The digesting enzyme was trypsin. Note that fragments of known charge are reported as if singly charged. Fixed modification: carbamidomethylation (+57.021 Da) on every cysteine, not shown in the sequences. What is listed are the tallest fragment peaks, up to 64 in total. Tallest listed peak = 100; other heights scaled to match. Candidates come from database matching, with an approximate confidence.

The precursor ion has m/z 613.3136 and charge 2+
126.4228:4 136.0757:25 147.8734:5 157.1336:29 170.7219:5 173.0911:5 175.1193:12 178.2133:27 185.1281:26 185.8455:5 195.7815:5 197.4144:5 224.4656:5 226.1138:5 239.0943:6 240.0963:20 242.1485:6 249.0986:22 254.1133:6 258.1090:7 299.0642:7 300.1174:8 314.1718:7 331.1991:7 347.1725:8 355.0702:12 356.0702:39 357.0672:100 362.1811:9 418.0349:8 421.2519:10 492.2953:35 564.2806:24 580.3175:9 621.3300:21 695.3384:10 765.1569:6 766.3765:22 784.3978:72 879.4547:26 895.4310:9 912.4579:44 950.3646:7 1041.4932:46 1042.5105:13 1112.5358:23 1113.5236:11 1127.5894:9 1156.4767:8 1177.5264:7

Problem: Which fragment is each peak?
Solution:
y_1 +R 175.1193
y_3 +FV 421.2519
y_4 +A 492.2953
y_5 +E 621.3300
y_6 +Y 784.3978
y_7 +Q 912.4579
y_8 +E 1041.4932
y_9 +A 1112.5358
b_2 +LA 185.1281
b_3 +E 314.1718
y_6-H2O 766.3765
y_7-NH3 895.4310
a_2 157.1336
internal EQ-H2O 240.0963
internal EQ 258.1090
imm. Y 136.0757

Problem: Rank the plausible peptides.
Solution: LAEQYEAFVR (prob. 0.99)

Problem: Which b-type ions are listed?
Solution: b2 and b3.

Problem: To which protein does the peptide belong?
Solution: Akirin (LOC118281087, A0A9R0DJY9, Spodoptera frugiperda), residues 151 to 160 (shared; other genes: 2).